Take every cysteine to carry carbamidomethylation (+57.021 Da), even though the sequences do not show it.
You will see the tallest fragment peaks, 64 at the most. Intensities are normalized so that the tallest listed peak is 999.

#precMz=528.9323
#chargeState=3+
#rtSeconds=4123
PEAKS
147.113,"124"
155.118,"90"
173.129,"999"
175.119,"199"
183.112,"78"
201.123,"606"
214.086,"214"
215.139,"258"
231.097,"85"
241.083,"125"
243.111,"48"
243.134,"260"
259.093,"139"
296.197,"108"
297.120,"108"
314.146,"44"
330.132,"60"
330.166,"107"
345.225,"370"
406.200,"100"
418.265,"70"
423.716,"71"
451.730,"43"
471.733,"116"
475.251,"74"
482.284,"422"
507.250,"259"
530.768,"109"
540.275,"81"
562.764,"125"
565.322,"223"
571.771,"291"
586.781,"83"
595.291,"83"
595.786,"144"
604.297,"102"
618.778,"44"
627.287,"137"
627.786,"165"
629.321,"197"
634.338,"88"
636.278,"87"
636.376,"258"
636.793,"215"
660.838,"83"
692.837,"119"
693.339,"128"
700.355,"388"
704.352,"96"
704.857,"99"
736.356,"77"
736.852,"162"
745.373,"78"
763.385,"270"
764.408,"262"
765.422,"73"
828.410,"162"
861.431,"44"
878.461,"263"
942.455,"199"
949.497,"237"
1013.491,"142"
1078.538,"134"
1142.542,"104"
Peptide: LSLEEANQAM(ox)HGLR 0.99
Formula: C65H109N21O23S
Error: +1.6 ppm
Bonds covered: 11 of 13
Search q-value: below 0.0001
Source protein: Pyruvate dehydrogenase E1 component (B9G79_16325, A0A1Z3NC53)
Residues: 101-114
Species: Bdellovibrio bacteriovorus
Stretches of unproven order: L3-E4, G12-L13
Assignments: y1 = 175.12, y3 = 345.23, y4 = 482.28, y5 = 629.32, y6 = 700.36, y7 = 828.41, y8 = 942.46, y8^2 = 471.73, y9 = 1013.49, y9^2 = 507.25, y10 = 1142.54, y10^2 = 571.77, y12^2 = 692.84, y13^2 = 736.36, b2 = 201.12, y5-CH4SO = 565.32, y7-NH3^2 = 406.20, y8-CH4SO = 878.46, y9-CH4SO = 949.50, y9-CH4SO^2 = 475.25, y10-CH4SO = 1078.54, y10-H2O^2 = 562.76, y11-H2O^2 = 627.29, y11-NH3^2 = 627.79, y12-CH4SO^2 = 660.84, y13-CH4SO^2 = 704.35, b2-H2O = 183.11, b3-H2O = 296.20, a2 = 173.13, int LE-CO = 215.14, int EE-CO = 231.10, int EE-H2O = 241.08, int NQ = 243.11, int LE = 243.13, int EE = 259.09, int ANQ = 314.15, int EEA = 330.13, int SLE = 330.17, y12^2 M+1 = 693.34, y13-CH4SO^2 M+1 = 704.86

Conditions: Experimental condition: organism: Bdellovibrio bacteriovorus; material: cells; extract: whole cell extract; method: Q Exactive, HCD, 120 min gradient. Protease: trypsin. Fragmentation was done with HCD.